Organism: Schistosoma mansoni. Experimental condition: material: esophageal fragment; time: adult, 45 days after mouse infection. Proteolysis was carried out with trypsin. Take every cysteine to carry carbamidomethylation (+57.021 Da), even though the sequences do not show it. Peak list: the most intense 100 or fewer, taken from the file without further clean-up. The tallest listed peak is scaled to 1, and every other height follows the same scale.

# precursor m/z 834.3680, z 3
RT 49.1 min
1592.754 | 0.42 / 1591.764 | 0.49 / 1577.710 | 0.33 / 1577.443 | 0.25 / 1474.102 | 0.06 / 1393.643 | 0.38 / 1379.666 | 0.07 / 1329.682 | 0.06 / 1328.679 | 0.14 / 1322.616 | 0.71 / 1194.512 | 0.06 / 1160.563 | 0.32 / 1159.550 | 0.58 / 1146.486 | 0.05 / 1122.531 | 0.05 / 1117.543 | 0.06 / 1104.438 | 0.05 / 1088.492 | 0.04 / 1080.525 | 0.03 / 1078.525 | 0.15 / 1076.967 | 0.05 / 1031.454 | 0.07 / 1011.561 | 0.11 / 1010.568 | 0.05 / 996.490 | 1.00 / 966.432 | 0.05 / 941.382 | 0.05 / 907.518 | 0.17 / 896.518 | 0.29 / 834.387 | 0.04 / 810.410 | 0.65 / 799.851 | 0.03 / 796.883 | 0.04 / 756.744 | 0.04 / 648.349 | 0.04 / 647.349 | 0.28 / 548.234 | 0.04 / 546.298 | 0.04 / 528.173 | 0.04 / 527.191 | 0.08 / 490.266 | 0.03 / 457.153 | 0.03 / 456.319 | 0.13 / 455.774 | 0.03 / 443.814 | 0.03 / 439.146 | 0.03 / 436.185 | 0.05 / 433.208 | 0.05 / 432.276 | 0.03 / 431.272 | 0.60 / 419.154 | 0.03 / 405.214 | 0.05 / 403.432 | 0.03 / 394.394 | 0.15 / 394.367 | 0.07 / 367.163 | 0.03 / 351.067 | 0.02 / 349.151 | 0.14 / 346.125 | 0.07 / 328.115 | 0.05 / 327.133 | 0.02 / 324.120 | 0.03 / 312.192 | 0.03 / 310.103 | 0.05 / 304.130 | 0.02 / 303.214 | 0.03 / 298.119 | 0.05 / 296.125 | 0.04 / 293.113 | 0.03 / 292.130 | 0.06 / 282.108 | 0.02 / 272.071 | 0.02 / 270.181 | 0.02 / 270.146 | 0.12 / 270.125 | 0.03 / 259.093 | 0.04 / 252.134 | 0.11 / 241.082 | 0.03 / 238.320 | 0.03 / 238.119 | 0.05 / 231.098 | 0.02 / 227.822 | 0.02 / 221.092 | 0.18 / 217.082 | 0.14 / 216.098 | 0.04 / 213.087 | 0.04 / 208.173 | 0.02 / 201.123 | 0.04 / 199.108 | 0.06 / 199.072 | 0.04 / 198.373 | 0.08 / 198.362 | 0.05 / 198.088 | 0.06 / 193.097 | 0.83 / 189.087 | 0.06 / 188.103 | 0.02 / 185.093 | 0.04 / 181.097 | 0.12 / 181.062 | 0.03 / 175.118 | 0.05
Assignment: GYQSEETDPTAYYWYTDQRK
Certainty: 99%
Modified residues: none
Molecular formula: C112H153N27O39
Calculated mass: 2500.0819 Da
Error: +0.1 ppm
Bonds covered: 13 of 19
Source protein: Asparagine--tRNA ligase, cytoplasmic (G4LWW1)
Location: 483-502
Identified fragments: y2 at 303.21, y3 at 431.27, y4 at 546.30, y5 at 647.35, y6 at 810.41, y7 at 996.49, y8 at 1159.55, y9 at 1322.62, y10 at 1393.64, y12 at 1591.76, y17 2+ at 1076.97, b2 at 221.09, b3 at 349.15, b4 at 436.19, b4-NH3 at 419.15, a2 at 193.10, int. PT-H2O at 181.10, int. DP-CO at 185.09, int. QS-CO at 188.10, int. SE-CO at 189.09, int. QS-H2O at 198.09, int. SE-H2O at 199.07, int. PT at 199.11, int. DP at 213.09, int. QS at 216.10, int. SE at 217.08, int. ET at 231.10, int. EE-H2O at 241.08, int. PTA-H2O at 252.13, int. EE at 259.09, int. PTA at 270.15, int. YQ at 292.13, int. YY at 327.13, int. SEE-H2O at 328.12, int. SEE at 346.13, int. PTAY at 433.21, y3 iso1 at 432.28, y5 iso1 at 648.35, y8 iso1 at 1160.56, y12 iso1 at 1592.75